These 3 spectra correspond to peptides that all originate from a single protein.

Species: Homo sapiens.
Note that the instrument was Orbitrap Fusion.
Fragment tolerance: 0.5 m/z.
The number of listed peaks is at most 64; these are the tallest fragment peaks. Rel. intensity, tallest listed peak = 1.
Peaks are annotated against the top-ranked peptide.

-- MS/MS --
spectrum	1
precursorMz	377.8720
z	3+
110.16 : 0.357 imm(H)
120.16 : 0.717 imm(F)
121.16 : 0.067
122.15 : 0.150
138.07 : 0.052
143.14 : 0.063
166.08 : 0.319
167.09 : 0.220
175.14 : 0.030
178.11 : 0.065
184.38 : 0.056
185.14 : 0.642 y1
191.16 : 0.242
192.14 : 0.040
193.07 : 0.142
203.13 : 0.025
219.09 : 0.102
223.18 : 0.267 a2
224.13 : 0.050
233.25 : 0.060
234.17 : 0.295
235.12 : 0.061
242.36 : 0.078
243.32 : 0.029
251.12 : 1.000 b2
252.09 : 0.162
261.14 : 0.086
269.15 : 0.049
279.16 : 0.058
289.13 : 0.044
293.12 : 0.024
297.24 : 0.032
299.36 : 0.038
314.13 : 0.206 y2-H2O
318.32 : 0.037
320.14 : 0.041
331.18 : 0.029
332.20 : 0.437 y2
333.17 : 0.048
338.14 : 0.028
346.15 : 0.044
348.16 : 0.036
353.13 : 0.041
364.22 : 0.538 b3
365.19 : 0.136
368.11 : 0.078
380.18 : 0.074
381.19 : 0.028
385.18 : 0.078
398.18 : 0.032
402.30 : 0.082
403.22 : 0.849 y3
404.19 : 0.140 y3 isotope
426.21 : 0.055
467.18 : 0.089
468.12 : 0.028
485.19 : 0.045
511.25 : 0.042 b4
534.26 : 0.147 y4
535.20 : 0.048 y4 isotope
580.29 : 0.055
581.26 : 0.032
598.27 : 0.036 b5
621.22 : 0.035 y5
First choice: IHLFSMAFR[Label:13C(6)15N(4)] - 99%

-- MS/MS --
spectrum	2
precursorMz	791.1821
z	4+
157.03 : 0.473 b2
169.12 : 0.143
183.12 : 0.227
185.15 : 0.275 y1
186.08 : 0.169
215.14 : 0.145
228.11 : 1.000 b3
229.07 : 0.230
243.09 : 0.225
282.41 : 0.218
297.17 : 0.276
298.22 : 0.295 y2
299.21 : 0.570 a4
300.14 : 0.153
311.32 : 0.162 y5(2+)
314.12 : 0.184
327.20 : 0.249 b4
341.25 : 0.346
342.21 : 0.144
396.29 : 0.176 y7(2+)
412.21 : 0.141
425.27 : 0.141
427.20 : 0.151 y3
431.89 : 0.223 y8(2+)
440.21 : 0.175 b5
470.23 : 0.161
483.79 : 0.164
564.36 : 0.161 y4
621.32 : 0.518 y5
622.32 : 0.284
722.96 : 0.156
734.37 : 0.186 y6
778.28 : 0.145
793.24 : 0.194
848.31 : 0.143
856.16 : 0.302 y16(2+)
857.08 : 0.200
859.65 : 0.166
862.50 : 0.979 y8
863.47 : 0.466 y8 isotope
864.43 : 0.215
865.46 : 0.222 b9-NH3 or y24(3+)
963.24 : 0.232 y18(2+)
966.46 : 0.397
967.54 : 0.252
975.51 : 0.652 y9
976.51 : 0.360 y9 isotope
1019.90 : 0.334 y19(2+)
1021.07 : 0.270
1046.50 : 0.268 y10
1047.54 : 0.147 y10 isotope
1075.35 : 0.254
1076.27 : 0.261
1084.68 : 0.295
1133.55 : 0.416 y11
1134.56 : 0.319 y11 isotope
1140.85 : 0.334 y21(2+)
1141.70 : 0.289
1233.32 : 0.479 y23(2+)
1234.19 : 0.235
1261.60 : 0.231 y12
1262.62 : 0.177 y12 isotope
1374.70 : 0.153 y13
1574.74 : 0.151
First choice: VGAVLEQGQLQNTLHAQLQSALAGLGHEIR[Label:13C(6)15N(4)] - 99%

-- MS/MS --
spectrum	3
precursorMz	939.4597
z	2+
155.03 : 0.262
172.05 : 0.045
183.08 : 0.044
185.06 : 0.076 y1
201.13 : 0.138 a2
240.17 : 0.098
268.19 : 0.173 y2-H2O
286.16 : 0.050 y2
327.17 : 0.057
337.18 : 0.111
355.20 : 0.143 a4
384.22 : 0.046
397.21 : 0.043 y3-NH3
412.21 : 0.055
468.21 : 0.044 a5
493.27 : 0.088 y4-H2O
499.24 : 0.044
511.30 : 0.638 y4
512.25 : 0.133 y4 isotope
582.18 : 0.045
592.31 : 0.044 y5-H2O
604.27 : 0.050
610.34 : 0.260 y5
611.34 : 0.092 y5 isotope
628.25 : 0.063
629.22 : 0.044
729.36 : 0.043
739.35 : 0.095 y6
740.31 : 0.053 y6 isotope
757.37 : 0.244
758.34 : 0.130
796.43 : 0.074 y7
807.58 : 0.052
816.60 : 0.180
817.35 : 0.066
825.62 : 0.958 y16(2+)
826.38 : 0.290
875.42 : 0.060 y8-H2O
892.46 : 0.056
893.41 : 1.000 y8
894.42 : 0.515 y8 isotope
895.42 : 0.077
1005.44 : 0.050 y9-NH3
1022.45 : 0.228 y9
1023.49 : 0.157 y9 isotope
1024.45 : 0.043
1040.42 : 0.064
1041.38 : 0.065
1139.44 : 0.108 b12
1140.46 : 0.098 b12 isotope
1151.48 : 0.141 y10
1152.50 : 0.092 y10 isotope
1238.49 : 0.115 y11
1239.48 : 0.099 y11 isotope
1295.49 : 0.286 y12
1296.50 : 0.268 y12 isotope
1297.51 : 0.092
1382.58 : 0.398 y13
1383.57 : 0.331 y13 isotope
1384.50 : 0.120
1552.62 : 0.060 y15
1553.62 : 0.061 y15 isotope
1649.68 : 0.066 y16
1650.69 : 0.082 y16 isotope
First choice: EVPGLSGSEEPGEVPQTR[Label:13C(6)15N(4)] - 99%

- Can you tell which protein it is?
  Protein unc-13 homolog D (UNC13D, Q70J99).

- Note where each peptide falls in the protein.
  IHLFSMAFR (519-527), VGAVLEQGQLQNTLHAQLQSALAGLGHEIR (728-757), EVPGLSGSEEPGEVPQTR (1024-1041).

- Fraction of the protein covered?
  5% of the sequence (57 out of 1090 residues).